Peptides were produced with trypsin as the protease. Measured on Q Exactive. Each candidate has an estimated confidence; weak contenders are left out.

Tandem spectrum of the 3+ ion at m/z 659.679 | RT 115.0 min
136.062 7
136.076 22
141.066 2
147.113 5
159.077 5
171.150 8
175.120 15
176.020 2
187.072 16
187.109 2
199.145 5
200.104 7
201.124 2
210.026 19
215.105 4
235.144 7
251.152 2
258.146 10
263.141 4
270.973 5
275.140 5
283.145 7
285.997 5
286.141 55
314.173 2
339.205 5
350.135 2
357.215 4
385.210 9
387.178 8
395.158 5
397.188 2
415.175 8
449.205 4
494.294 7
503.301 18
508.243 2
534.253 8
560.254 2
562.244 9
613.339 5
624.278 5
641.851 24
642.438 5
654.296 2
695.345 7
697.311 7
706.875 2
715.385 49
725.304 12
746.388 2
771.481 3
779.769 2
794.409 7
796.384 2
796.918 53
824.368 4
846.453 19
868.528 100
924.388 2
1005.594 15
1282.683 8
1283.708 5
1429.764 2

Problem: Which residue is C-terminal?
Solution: Arginine [R].

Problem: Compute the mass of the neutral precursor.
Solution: Subtract 1.00728 from the m/z and multiply the result by 3: 1976.015 Da.

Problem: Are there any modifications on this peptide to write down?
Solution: No modifications to list.

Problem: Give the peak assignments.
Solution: 136.076 [Imm-Y] | 159.077 [a2] | 171.150 [int. VV-CO] | 175.120 [y1] | 187.072 [b2] | 187.109 [int. DV-CO] | 199.145 [int. VV] | 215.105 [int. DV] | 235.144 [int. VY-CO] | 258.146 [a3] | 263.141 [int. VY] | 286.141 [b3] | 314.173 [int. DVV] | 357.215 [a4] | 385.210 [b4] | 415.175 [int. GGYH] | 494.294 [y9-H2O(2+)] | 503.301 [y9(2+)] | 613.339 [y11(2+)] | 641.851 [y12(2+)] | 642.438 [y6] | 695.345 [b6] | 706.875 [y13-NH3(2+)] | 715.385 [y13(2+)] | 771.481 [y7] | 796.918 [y14(2+)] | 846.453 [y15(2+)] | 868.528 [y8] | 1005.594 [y9] | 1429.764 [y13]

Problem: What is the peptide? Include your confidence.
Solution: ADVVYFGGYHPEAGLILR
Assignment confidence: near certain, 99%